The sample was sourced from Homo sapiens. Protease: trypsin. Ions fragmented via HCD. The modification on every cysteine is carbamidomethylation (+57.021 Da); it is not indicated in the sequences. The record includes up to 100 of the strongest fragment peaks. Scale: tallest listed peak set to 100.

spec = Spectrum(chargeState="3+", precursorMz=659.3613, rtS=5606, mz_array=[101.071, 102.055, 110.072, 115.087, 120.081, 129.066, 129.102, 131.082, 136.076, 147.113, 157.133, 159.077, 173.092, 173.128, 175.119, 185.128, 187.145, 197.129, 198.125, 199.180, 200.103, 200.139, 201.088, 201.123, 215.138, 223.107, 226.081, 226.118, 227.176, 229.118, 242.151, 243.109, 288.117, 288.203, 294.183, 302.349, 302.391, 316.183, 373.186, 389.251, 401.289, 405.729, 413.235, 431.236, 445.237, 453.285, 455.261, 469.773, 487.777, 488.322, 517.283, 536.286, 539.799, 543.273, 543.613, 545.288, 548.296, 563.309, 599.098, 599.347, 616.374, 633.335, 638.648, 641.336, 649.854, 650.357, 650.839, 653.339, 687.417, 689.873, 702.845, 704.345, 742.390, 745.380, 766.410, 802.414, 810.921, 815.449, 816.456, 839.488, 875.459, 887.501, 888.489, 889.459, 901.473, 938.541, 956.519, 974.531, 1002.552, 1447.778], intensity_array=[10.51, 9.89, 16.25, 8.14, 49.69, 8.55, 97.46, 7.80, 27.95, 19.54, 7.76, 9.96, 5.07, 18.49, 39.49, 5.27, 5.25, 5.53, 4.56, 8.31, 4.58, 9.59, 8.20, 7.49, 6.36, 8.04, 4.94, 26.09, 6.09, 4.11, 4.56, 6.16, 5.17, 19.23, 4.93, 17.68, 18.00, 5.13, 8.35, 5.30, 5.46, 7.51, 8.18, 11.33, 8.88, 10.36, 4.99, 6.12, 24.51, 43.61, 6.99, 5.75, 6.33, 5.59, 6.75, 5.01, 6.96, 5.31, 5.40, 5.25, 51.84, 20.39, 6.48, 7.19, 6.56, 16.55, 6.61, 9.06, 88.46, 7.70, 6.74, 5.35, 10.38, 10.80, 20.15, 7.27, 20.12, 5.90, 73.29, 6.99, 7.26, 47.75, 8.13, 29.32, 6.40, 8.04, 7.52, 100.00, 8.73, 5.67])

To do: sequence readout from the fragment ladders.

The precursor, m/z 659.3613 with charge state 3+, has neutral mass 1975.062 Da.

The y ions, taken from the C-terminus, build up from water plus a proton (19.018):
y1 175.119: +156.101 = R
y2 288.203: +113.084 = L/I
y3 401.289: +113.086 = L/I
y4 488.322: +87.033 = S
y5 616.374: +128.052 = Q
y6 687.417: +71.043 = A
y7 816.456: +129.039 = E
y8 887.501: +71.045 = A
y9 974.531: +87.030 = S
Mass difference, last y ion to MH+: 1001.54 = a gap, left open

b series (read from the N-terminus; start 1.007, a proton):
b2 200.139: +199.132 = perhaps A + K (order unknown)
b 517.283: +317.144 = a gap, left open
b 742.390: +225.107 = perhaps P + Q (order unknown)
b 889.459: +147.069 = F
b 1002.552: +113.093 = L/I

Putting the steps together: <199.132><317.144><225.107>FLSAEAQSLLR. This is not a full sequence. L stands for leucine or isoleucine, which have the same mass.

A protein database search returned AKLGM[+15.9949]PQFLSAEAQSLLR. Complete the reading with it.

199.132 = AK (calculated 199.132)
317.144 = LGM[+15.9949] (calculated 317.141)
225.107 = PQ (calculated 225.111)
Its calculated mass is 1975.056 Da, and the precursor gives 1975.062.

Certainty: 0.99
Fragment matches: 101.071 Imm-Q; 102.055 Imm-E; 120.081 Imm-F; 131.082 SA-CO internal; 159.077 SA internal; 173.092 AE-CO internal; 173.128 LS-CO internal; 175.119 y1+; 198.125 PQ-CO internal; 199.180 LL-CO internal; 200.103 AQ internal; 200.139 b2+; 201.088 AE internal; 201.123 LS internal; 226.118 PQ internal; 227.176 LL internal; 288.203 y2+; 373.186 PQF internal; 401.289 y3+; 445.237 b8++; 453.285 b5-CH4SO+; 488.322 y4+; 517.283 b5+; 536.286 b10-H2O++; 545.288 b10++; 599.347 y5-NH3+; 616.374 y5+; 687.417 y6+; 742.390 b7+; 816.456 y7+; 887.501 y8+; 889.459 b8+; 901.473 b17++; 956.519 y9-H2O+; 974.531 y9+; 1002.552 b9+